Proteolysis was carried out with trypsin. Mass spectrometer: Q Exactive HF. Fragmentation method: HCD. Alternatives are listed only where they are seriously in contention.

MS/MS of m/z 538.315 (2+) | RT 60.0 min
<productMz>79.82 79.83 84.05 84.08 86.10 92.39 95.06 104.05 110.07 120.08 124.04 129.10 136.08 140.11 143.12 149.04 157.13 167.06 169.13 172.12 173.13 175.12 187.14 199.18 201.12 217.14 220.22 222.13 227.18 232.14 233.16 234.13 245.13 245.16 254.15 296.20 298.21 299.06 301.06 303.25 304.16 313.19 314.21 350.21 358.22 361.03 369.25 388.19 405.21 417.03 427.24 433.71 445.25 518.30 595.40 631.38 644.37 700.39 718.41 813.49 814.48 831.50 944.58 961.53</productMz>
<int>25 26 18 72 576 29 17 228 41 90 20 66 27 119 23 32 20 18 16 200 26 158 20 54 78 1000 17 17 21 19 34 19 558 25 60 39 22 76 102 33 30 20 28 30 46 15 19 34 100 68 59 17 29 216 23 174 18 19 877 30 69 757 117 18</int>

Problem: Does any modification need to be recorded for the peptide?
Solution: No reportable modification.

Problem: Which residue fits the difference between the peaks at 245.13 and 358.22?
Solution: That is a gap of 113.09, so it matches leucine or isoleucine (L/I) (residue mass 113.08).

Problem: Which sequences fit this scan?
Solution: MLISILTER 0.99

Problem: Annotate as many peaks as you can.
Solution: 217.14 a2; 718.41 y6; 831.50 y7; 86.10 immonium L/I; 245.13 b2; 104.05 immonium M; 518.30 y4; 631.38 y5; 175.12 y1; 944.58 y8; 405.21 y3; 201.12 IS internal; 427.24 b4-18; 199.18 LI-28 internal; 358.22 b3; 296.20 LIS-18 internal; 388.19 y3-17; 304.16 y2; 813.49 y7-18; 445.25 b4; 314.21 LIS internal; 173.13 IS-28 internal; 227.18 LI internal; 700.39 y6-18; 84.05 immonium E-18

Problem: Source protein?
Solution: Annexin A3 (ANXA3, P12429), residues 40 to 48.

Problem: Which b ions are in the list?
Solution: b2, b3 and b4.

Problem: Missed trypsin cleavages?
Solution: Count: 0.

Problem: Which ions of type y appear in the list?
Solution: y1, y2, y3, y4, y5, y6, y7 and y8.